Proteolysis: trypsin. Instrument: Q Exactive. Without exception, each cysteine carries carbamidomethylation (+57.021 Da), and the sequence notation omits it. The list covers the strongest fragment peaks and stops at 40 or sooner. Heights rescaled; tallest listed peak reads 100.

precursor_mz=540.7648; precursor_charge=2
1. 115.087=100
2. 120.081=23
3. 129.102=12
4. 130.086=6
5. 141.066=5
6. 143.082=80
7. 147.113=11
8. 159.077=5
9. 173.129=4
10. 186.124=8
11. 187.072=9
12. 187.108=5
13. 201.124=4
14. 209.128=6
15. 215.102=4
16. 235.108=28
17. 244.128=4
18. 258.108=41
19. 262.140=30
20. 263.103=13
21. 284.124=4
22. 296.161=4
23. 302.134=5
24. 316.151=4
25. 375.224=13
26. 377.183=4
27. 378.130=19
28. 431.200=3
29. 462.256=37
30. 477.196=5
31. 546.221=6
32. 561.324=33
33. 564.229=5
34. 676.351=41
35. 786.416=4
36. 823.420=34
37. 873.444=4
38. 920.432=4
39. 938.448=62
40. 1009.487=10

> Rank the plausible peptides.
{"AADFDVSIDK": "near certain, 99%"}

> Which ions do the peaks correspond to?
115.087 is a2 | 120.081 is imm F | 129.102 is y1-H2O | 130.086 is y1-NH3 | 143.082 is b2 | 147.113 is y1 | 159.077 is internal AD-CO | 173.129 is internal SI-CO | 187.072 is internal AD | 187.108 is internal VS | 201.124 is internal SI | 215.102 is internal DV | 235.108 is internal DF-CO | 244.128 is y2-H2O | 258.108 is b3 | 262.140 is y2 | 263.103 is internal DF | 284.124 is internal DVS-H2O | 302.134 is internal DVS | 316.151 is internal SID | 375.224 is y3 | 378.130 is internal DFD | 462.256 is y4 | 477.196 is internal DFDV | 561.324 is y5 | 676.351 is y6 | 823.420 is y7 | 920.432 is y8-H2O | 938.448 is y8 | 1009.487 is y9